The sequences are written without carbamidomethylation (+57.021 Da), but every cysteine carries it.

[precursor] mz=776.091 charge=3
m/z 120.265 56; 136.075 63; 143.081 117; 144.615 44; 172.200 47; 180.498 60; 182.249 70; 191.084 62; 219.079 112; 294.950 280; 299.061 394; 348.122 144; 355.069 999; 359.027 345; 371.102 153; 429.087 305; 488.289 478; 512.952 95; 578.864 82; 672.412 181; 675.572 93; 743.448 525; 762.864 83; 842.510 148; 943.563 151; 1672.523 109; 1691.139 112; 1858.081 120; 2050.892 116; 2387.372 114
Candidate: SMEVNFLSYVVLTVAALPMLK at M+1 (confidence 90%)
Formula: C108H177N23O29S2 | Monoisotopic mass: 2324.2524 Da | Bond coverage: 7 of 20 | From protein: 11-beta-hydroxysteroid dehydrogenase 1 (HSD11B1, P28845) | Measured neutral mass: 2325.251 Da (M+1 peak) | Order not fixed by the main ion series: S1-M2, V4-L12, A16-L17, P18-K21
Fragment ions: Y immonium = 136.075 | a2 = 191.084 | b2 = 219.079 | b3 = 348.122 | y4 = 488.289 | y6 = 672.412 | y7 = 743.448 | y8 = 842.510 | y9 = 943.563

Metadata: The sample analysed here came from Homo sapiens. The protease here was trypsin. Fragmentation was done with HCD.